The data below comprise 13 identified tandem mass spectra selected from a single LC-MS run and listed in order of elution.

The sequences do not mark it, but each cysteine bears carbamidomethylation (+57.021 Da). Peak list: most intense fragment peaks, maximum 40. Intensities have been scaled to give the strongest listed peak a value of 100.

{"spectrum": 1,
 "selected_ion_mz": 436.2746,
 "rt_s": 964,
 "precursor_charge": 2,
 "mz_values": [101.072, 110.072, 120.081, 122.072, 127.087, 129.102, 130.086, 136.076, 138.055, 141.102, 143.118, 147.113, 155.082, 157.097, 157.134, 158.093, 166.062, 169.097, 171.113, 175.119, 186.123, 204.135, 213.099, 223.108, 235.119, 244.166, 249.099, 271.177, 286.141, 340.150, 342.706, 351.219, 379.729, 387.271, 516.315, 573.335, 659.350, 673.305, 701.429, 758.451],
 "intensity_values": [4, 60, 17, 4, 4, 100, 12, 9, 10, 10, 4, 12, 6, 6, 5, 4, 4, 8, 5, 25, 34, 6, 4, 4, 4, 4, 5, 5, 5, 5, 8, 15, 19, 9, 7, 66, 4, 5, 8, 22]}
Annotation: 175.119 y1, 387.271 y3, 516.315 y4, 573.335 y5, 701.429 y6, 351.219 y6++, 758.451 y7, 379.729 y7++, 171.113 b2, 158.093 y1-NH3, 271.177 y2-NH3, 342.706 y6-NH3++, 143.118 a2, 286.141 int GEV
Shortlist:
#1 LGKGEVIR (0.90)
Mods: none
Precursor error: +6.8 ppm
Intensity explained: 37%

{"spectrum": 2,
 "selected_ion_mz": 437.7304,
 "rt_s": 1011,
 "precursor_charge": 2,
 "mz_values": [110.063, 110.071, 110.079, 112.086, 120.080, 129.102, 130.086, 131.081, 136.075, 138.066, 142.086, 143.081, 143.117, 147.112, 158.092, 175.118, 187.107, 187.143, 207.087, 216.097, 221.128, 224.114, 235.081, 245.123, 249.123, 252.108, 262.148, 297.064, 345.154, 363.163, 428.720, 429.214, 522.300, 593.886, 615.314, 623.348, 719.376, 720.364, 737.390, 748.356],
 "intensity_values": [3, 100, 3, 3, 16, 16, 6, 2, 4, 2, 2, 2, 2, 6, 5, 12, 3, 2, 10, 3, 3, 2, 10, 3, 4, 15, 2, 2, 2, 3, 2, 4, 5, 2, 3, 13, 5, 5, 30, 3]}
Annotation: 175.118 y1, 262.148 y2, 522.300 y4, 623.348 y5, 737.390 y6, 252.108 b2, 158.092 y1-NH3, 245.123 y2-NH3, 719.376 y6-H2O, 720.364 y6-NH3, 235.081 b2-NH3, 224.114 a2, 428.720 parent-H2O++, 429.214 parent-NH3++, 216.097 int NT, 221.128 int TF-CO, 249.123 int TF, 345.154 int NTF-H2O, 363.163 int NTF, 110.071 Imm-H, 112.086 Imm-R-NH3, 120.080 Imm-F
Shortlist:
#1 HNTFISR (0.99)
Mods: none
Precursor error: +0.6 ppm
Intensity explained: 77%

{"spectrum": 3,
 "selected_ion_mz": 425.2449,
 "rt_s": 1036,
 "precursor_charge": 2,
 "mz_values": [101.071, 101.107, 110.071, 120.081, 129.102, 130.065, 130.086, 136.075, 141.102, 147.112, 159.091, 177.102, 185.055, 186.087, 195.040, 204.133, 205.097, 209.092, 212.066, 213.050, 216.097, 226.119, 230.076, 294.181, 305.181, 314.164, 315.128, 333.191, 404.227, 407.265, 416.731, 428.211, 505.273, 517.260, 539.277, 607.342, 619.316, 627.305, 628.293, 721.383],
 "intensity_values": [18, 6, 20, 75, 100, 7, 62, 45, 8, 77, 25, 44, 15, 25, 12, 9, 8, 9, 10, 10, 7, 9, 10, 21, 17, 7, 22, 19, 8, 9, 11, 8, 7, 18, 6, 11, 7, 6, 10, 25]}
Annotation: 147.112 y1, 294.181 y2, 407.265 y3, 607.342 y5, 721.383 y6, 129.102 y1-H2O, 130.086 y1-NH3, 226.119 b2-NH3, 539.277 b5-NH3, 101.107 a1, 416.731 parent-NH3++, 315.128 int NAE, 428.211 int NAEL, 120.081 Imm-F
Shortlist:
#1 KNAELFK (0.98)
Mods: none
Precursor error: -0.4 ppm
Intensity explained: 54%

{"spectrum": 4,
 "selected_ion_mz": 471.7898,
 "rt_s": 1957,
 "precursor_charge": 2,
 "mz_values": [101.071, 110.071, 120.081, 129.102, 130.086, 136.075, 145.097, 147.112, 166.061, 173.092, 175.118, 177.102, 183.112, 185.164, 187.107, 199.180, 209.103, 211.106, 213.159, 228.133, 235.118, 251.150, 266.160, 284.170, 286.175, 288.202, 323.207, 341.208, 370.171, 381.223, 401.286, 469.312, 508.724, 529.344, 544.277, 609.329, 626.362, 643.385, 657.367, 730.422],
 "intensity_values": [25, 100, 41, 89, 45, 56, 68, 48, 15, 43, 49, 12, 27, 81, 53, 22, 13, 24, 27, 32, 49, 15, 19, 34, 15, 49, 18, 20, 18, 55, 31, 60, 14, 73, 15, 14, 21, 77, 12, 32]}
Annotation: 147.112 y1, 469.312 y4, 730.422 y6, 213.159 b2, 129.102 y1-H2O, 130.086 y1-NH3, 185.164 a2, 323.207 int PPK, 120.081 Imm-F
Shortlist:
#1 IVFNPPKK (0.90)
Mods: none
Precursor error: -5.1 ppm
Intensity explained: 29%

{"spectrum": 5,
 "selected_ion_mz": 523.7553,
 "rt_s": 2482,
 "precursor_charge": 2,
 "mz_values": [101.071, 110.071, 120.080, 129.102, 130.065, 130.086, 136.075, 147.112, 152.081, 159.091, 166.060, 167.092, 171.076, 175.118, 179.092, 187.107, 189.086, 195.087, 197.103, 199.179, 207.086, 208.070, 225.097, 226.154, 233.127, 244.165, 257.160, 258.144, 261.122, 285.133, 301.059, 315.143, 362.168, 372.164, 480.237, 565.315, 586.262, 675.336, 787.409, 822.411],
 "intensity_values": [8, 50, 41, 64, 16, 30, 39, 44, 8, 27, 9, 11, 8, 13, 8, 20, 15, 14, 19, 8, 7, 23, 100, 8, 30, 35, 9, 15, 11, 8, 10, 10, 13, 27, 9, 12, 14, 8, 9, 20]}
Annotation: 147.112 y1, 675.336 y5, 822.411 y6, 480.237 y7++, 225.097 b2, 372.164 b3, 586.262 b5, 129.102 y1-H2O, 130.086 y1-NH3, 257.160 y2-H2O, 258.144 y2-NH3, 207.086 b2-H2O, 197.103 a2, 285.133 int HF, 315.143 int WQ, 362.168 int FVD, 101.071 Imm-Q, 110.071 Imm-H, 120.080 Imm-F, 159.091 Imm-W
Shortlist:
#1 SHFVDWQK (0.99)
Mods: none
Precursor error: -2.0 ppm
Intensity explained: 63%

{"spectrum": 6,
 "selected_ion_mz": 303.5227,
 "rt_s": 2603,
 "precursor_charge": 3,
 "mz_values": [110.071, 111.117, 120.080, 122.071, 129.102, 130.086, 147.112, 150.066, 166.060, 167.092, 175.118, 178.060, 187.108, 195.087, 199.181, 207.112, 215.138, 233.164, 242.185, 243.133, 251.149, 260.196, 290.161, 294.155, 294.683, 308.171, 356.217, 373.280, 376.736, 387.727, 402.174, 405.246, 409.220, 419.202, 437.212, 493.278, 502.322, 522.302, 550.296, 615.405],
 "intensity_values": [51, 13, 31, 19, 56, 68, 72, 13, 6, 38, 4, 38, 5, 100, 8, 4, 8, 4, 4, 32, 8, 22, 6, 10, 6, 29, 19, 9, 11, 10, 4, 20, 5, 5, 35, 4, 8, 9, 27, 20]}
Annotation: 147.112 y1, 260.196 y2, 373.280 y3, 502.322 y4, 615.405 y5, 376.736 y6++, 405.246 y7++, 294.155 b3, 130.086 y1-NH3, 242.185 y2-H2O, 129.102 a2, 167.092 int GH-CO, 195.087 int GH, 215.138 int LE-CO, 243.133 int LE, 251.149 int HL, 308.171 int GHL, 356.217 int LEL, 437.212 int GHLE, 493.278 int HLEL, 110.071 Imm-H
Shortlist:
#1 VGHLELIK (0.99)
Mods: none
Precursor error: -3.1 ppm
Intensity explained: 74%

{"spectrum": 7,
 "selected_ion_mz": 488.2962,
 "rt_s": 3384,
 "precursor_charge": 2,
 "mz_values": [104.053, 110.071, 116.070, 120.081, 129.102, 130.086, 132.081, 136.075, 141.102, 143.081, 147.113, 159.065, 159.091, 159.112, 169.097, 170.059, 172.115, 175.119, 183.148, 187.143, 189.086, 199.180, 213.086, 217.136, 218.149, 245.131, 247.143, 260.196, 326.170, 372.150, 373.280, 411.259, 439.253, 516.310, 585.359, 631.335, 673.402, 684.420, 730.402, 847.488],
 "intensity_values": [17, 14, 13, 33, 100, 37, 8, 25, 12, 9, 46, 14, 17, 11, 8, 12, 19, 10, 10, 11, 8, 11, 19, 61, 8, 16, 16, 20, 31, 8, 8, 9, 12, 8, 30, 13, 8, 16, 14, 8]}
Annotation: 147.113 y1, 260.196 y2, 373.280 y3, 585.359 y5, 684.420 y6, 847.488 y7, 129.102 y1-H2O, 130.086 y1-NH3, 326.170 int PDL, 439.253 int PDLL, 136.075 Imm-Y
Shortlist:
#1 KYVPDLLK (0.99)
Mods: none
Precursor error: -2.3 ppm
Intensity explained: 44%

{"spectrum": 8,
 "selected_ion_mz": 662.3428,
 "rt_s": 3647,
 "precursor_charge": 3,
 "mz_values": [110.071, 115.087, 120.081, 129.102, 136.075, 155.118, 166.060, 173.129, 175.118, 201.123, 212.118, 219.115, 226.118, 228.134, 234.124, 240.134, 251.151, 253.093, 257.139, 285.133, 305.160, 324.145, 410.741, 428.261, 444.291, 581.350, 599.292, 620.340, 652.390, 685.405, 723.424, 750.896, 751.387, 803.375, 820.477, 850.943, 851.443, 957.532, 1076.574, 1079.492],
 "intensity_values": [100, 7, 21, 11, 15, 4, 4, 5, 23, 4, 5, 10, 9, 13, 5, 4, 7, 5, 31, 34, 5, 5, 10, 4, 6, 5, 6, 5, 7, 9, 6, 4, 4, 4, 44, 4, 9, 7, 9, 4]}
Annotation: 175.118 y1, 444.291 y4, 581.350 y5, 652.390 y6, 723.424 y7, 820.477 y8, 410.741 y8++, 957.532 y9, 620.340 y12++, 750.896 y14++, 850.943 y16++, 285.133 b2, 599.292 b5, 803.375 b7, 234.124 b4-H2O++, 257.139 a2, 173.129 int TV-CO, 201.123 int TV, 226.118 int PQ, 240.134 int PAA, 110.071 Imm-H, 120.081 Imm-F
Shortlist:
#1 HFTVNFGPQHPAAHGVLR (0.99)
Mods: none
Precursor error: -5.8 ppm
Intensity explained: 73%

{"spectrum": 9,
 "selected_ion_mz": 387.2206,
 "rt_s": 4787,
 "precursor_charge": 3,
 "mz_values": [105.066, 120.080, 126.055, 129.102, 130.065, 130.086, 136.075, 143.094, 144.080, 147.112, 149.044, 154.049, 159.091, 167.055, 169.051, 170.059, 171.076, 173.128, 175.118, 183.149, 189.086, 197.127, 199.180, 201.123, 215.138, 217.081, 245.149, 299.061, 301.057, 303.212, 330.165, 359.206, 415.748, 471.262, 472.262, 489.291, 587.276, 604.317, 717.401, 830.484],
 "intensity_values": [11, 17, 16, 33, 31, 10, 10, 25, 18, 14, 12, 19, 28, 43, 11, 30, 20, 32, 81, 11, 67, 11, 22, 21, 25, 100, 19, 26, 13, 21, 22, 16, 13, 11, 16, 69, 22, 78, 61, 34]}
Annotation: 175.118 y1, 303.212 y2, 489.291 y3, 245.149 y3++, 604.317 y4, 717.401 y5, 359.206 y5++, 830.484 y6, 415.748 y6++, 201.123 b2, 330.165 b3, 472.262 y3-NH3, 471.262 y7-H2O++, 173.128 a2, 189.086 int SE-CO, 217.081 int SE, 159.091 Imm-W
Shortlist:
#1 LSELLDWKR (0.99)
Mods: none
Precursor error: +0.2 ppm
Intensity explained: 60%

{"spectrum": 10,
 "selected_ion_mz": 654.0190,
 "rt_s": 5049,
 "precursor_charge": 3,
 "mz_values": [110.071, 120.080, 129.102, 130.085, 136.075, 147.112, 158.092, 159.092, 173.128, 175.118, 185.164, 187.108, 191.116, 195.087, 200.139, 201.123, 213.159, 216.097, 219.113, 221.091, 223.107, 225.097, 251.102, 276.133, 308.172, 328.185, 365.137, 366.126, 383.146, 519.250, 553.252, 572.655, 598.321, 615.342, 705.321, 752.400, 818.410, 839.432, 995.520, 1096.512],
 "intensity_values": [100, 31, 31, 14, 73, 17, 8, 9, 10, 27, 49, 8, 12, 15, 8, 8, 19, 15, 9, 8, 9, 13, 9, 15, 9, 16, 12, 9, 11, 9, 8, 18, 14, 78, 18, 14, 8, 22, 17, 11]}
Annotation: 175.118 y1, 615.342 y5, 308.172 y5++, 752.400 y6, 839.432 y7, 995.520 y9, 598.321 y11++, 383.146 b3, 553.252 b5, 158.092 y1-NH3, 365.137 b3-H2O, 173.128 int SL-CO, 185.164 int LV-CO, 187.108 int VS, 195.087 int HG, 201.123 int SL, 213.159 int LV, 225.097 int SH, 110.071 Imm-H
Shortlist:
#1 MNHGLLVSLGVSHPTLER (0.90)
Mods: none
Precursor error: -0.4 ppm
Intensity explained: 56%

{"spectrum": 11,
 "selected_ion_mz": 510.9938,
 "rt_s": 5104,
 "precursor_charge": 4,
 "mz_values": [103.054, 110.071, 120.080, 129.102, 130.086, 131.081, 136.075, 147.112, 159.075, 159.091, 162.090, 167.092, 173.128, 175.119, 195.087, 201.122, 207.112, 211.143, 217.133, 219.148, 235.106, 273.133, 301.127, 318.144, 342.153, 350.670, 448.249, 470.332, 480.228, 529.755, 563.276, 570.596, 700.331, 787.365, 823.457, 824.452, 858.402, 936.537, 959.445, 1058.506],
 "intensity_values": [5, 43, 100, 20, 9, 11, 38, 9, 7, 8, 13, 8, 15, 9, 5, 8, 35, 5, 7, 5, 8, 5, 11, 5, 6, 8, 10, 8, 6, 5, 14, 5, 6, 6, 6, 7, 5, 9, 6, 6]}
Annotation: 175.119 y1, 448.249 y4, 563.276 y5, 700.331 y6, 350.670 y6++, 787.365 y7, 858.402 y8, 959.445 y9, 480.228 y9++, 1058.506 y10, 529.755 y10++, 570.596 y15+++, 235.106 b2, 273.133 y5-H2O++, 342.153 y6-NH3++, 207.112 a2, 131.081 int AS-CO, 159.075 int AS, 167.092 int GH-CO, 173.128 int VT-CO, 195.087 int GH, 201.122 int VT, 301.127 int HY, 110.071 Imm-H, 120.080 Imm-F, 136.075 Imm-Y
Shortlist:
#1 FSPFGHYFVTASHDTTAR (0.99)
Mods: none
Precursor error: -1.4 ppm
Intensity explained: 77%

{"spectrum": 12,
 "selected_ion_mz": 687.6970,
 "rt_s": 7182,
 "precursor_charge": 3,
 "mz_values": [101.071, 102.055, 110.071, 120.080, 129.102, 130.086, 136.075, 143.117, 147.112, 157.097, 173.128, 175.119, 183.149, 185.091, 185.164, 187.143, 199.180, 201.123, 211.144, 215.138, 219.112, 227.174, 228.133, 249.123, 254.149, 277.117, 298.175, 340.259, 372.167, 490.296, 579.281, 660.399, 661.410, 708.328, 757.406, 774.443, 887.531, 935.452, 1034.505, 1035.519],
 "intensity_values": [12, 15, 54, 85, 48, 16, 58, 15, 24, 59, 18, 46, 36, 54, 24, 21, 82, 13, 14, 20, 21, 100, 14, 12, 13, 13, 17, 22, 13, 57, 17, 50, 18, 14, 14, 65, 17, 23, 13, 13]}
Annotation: 175.119 y1, 490.296 y4, 660.399 y6, 774.443 y7, 887.531 y8, 185.091 b2, 298.175 b3, 157.097 a2, 183.149 int PI-CO, 187.143 int TL-CO, 211.144 int PI, 215.138 int TL, 228.133 int LN, 372.167 int YAH, 101.071 Imm-Q, 102.055 Imm-E, 110.071 Imm-H, 120.080 Imm-F, 136.075 Imm-Y
Shortlist:
#1 SPIYAHFQETLNGITTIR (0.90)
Mods: none
Precursor error: +0.0 ppm
Intensity explained: 57%

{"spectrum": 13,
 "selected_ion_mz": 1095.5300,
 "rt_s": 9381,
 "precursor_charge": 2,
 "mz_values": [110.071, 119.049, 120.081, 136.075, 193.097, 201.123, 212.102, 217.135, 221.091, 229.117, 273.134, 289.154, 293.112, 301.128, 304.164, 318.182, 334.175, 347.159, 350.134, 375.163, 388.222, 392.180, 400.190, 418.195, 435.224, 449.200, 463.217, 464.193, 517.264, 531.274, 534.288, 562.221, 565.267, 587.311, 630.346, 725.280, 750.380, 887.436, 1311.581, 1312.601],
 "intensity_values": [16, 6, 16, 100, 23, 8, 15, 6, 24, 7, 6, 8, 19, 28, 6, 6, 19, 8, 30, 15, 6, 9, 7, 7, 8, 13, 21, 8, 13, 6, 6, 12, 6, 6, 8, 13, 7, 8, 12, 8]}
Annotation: 562.221 y4, 725.280 y5, 1311.581 y10, 334.175 b3, 463.217 b4, 435.224 a4, 304.164 int VFG, 350.134 int GYE, 375.163 int PNY, 392.180 int YEV, 449.200 int GYEV, 587.311 int PNYLV, 750.380 int PNYLVY, 110.071 Imm-H, 120.081 Imm-F, 136.075 Imm-Y
Shortlist:
#1 LGYEVFGLPNYLVYHYNE (0.90)
Mods: none
Precursor error: -0.7 ppm
Intensity explained: 55%

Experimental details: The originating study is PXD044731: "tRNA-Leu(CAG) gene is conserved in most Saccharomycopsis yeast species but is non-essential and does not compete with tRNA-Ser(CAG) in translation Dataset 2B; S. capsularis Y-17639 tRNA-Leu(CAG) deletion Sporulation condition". Origin (species): Saccharomycopsis capsularis. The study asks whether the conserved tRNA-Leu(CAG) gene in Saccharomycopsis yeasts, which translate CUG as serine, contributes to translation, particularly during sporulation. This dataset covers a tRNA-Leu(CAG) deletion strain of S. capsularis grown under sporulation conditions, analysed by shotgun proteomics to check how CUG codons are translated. The peptides result from digestion with trypsin. Instrument: Q Exactive; fragmentation: HCD.